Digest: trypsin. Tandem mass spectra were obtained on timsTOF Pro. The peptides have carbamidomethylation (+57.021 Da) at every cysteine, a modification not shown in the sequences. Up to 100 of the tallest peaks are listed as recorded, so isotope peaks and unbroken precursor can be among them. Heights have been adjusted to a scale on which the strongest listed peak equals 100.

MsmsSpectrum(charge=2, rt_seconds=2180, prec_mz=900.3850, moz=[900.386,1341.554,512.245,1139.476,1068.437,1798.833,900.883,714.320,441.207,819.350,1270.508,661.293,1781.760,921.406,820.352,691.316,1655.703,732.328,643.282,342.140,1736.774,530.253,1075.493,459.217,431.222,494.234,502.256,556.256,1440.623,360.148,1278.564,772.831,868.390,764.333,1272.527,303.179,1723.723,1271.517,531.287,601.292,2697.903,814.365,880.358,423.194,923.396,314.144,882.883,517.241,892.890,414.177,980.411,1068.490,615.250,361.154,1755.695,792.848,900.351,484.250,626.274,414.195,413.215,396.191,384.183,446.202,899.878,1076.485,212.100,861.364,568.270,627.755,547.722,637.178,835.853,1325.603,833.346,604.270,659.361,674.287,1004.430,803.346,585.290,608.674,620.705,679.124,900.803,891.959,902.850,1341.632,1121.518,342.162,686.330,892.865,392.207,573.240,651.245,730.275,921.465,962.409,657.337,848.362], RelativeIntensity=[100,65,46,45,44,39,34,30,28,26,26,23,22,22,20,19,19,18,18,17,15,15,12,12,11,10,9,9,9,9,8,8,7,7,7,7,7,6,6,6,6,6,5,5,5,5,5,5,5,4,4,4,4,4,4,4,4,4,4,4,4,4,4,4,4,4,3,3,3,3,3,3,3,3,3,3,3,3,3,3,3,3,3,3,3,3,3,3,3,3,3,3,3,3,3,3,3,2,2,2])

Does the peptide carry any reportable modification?
Yes. Modification(s): oxidation on M10.

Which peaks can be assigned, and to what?
303.179 -> y3 | 531.287 -> y5 | 691.316 -> y6 | 921.406 -> y8 | 1068.437 -> y9 | 1139.476 -> y10 | 1270.508 -> y11 | 1341.554 -> y12 | 1440.623 -> y13 | 764.333 -> y14++ | 792.848 -> y15++ | 1655.703 -> y16 | 360.148 -> b5 | 459.217 -> b6 | 530.253 -> b7 | 661.293 -> b8 | 732.328 -> b9 | 980.411 -> b11 | 674.287 -> y6-NH3 | 819.350 -> y16-H2O++ | 848.362 -> y17-NH3++ | 342.140 -> b5-H2O | 441.207 -> b6-H2O | 512.245 -> b7-H2O | 643.282 -> b8-H2O | 714.320 -> b9-H2O | 861.364 -> b10-H2O | 962.409 -> b11-H2O | 431.222 -> a6 | 502.256 -> a7 | 868.390 -> precursor-CH4SO++ | 900.386 -> precursor++ | 361.154 -> b5 M+1 | 900.883 -> precursor++ M+1 | 1271.517 -> y11 M+1 | 1272.527 -> y11 M+2

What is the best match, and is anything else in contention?
SGAGSVAMAM[+15.9949]TECEVGAR
Confidence: 0.99
Lower-ranked matches: n/a

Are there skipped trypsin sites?
None.

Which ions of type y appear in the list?
y3, y5, y6, y8, y9, y10, y11, y12, y13, y14, y15 and y16.

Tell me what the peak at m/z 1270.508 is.
Ion y11 is the peak at m/z 1270.508: the last 11 residues (MAMTECEVGAR), charge 1+.

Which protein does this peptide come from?
Complement component C7 (c7b, A0A8D0AH51, Sander lucioperca), residues 797 to 814.